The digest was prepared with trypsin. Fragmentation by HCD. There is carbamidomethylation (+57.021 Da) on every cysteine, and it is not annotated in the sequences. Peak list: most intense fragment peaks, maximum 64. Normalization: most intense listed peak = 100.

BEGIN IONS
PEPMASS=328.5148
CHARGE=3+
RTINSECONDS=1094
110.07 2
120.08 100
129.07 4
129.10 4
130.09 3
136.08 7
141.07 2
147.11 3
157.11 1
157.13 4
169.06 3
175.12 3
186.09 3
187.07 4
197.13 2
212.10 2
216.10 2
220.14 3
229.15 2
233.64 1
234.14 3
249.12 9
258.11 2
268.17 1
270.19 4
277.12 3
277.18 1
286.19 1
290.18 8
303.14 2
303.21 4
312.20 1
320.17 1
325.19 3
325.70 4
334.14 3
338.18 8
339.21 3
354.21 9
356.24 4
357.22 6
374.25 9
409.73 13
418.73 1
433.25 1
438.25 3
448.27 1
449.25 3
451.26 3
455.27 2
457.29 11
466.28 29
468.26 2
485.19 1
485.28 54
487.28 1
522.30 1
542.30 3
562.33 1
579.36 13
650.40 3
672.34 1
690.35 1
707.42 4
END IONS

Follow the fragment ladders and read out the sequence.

The precursor m/z of 328.5148 at charge 3+ translates to a neutral mass of 982.523 Da.

y series read C-terminus first; origin at water plus a proton (19.018):
y1 147.11: +128.09 = K
y2 303.21: +156.10 = R
y3 466.28: +163.07 = Y
y4 579.36: +113.08 = L/I
y5 650.40: +71.04 = A
y6 707.42: +57.02 = G
What remains between the final y ion and the whole peptide (MH+)? 276.11 = a gap that may be E + F (this step gives no order)

b ions: N-terminus first, starting mass one proton (1.007):
b2 277.12: +276.11 = a gap that may be E + F (this step gives no order)
b3 334.14: +57.02 = G

Result: (276.11 Da)GALYRK, incomplete where a mass is shown. Any L could be I.

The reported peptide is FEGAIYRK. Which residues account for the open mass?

Gap 276.11 -> FE (276.111)
Whole peptide: calculated 982.524 Da, measured 982.523.

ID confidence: firm
Ion assignments: y1 147.11; y2 303.21; y3 466.28; y3++ 233.64; y4 579.36; y4++ 290.18; y5 650.40; y5++ 325.70; y6 707.42; y6++ 354.21; y7++ 418.73; b2 277.12; b3 334.14; y1-H2O 129.10; y1-NH3 130.09; y2-NH3 286.19; y3-NH3 449.25; y4-NH3 562.33; y7-H2O++ 409.73; a2 249.12; internal-GA 129.07; internal-EG-H2O 169.06; internal-EG 187.07; internal-EGA 258.11; internal-YR 320.17; internal-IYR 433.25; imm F 120.08; imm Y 136.08